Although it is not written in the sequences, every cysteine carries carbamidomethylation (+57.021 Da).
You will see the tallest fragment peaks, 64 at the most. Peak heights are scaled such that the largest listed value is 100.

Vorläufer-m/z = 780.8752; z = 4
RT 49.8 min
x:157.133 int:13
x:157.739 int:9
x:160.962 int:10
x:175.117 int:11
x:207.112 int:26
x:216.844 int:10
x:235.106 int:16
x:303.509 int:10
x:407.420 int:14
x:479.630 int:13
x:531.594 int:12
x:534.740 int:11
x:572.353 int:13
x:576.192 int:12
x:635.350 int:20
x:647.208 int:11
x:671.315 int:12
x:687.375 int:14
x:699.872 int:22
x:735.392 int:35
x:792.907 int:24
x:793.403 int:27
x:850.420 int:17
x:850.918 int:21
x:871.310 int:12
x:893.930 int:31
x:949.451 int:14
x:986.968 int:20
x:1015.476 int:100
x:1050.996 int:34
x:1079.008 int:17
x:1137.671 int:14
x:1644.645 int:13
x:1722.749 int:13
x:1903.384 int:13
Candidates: {"AYVESIDELAGGESDDAESRLPNLTQGQR": "90%"}
Modified residues: none
Calculated mass: 3119.4643 Da
Precursor mass error: +2.4 ppm
Matched intensity: 65%
Bond coverage: 11 of 28
Source protein: DNA topoisomerase 1 (topA, A0R5D9)
Location: 465-493
Species: Mycolicibacterium smegmatis
Observed mass: 3119.472 Da
Fragment matches: 1015.476 is y19(2+) | 735.392 is y13(2+) | 1050.996 is y20(2+) | 893.930 is y16(2+) | 793.403 is y14(2+)+i | 207.112 is a2 | 792.907 is y14(2+) | 699.872 is y12(2+) | 850.918 is y15(2+)+i | 986.968 is y18(2+) | 635.350 is y11(2+) | 850.420 is y15(2+) | 235.106 is b2 | 949.451 is y17-H2O(2+) | 1722.749 is b17 | 175.117 is y1

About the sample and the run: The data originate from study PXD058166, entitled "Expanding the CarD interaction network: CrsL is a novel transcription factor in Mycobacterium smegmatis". The sample material stems from Mycolicibacterium smegmatis. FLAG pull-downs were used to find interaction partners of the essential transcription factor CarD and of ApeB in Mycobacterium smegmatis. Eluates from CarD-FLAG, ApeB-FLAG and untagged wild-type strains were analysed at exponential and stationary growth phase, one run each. Recorded for this sample: material: cells; genotype: ApeB-FLAG; treatment: anhydrotetracycline induction; dose: 10 ng/mL anhydrotetracycline; time: exponential phase (6 h); medium: Middlebrook 7H9 with 0.2% glycerol and 0.05% Tween 80; extract: anti-FLAG immunoprecipitation eluate. Enzyme used for proteolysis: trypsin. Instrument: Orbitrap Fusion Lumos, HCD.